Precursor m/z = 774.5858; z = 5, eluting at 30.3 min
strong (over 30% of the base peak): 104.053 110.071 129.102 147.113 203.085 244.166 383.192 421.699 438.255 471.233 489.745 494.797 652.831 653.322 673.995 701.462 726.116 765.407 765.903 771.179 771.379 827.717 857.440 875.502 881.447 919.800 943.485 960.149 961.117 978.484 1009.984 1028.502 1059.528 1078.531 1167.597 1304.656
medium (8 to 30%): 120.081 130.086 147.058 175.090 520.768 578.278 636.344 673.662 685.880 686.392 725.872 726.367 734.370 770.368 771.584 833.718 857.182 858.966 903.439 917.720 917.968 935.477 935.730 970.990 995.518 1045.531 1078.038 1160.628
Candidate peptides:
1. MALEHAGMKPEDIDYVNTHGTSTPLGDIC(pam)EIKAIK	toss-up
Explained peaks: 104.053 = Imm-M; 110.071 = Imm-H; 129.102 = y1-H2O; 130.086 = y1-NH3; 147.113 = y1; 175.090 = a2; 203.085 = b2; 383.192 = internal PLGD; 438.255 = y7^2; 494.797 = y8^2; 701.462 = y6; 771.179 = parent-NH3^5; 771.379 = parent-NH3^5 iso1; 771.584 = parent-NH3^5 iso2; 833.718 = b23^3; 858.966 = y16^2; 875.502 = y7; 961.117 = b27^3; 1160.628 = y10

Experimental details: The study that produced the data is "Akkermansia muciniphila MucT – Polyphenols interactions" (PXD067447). Sample: Akkermansia muciniphila ATCC BAA-835. Conditions of this sample: strain: MucT (ATCC BAA-835); material: cells; medium: basal medium; treatment: vehicle control; time: 21 h. Cleavage enzyme: trypsin. The measurements used Orbitrap Exploris 480 as the mass spectrometer and HCD for fragmentation.